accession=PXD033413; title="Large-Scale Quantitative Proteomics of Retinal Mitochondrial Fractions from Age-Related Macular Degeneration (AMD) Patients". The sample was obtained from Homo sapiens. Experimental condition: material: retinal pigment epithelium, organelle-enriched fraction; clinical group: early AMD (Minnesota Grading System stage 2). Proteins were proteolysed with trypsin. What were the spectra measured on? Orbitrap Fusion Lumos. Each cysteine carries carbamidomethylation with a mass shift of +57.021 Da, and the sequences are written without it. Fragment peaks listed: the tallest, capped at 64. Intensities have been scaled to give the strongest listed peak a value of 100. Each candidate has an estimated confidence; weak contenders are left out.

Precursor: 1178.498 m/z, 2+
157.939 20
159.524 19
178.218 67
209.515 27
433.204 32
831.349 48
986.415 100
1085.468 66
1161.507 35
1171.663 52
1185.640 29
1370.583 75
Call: ADAGEDRVGDGPQQEPGEDEER
Probability: 60%
Assignments: {"433.204": "y3", "831.349": "y7", "986.415": "b10", "1085.468": "y20++", "1370.583": "y12"}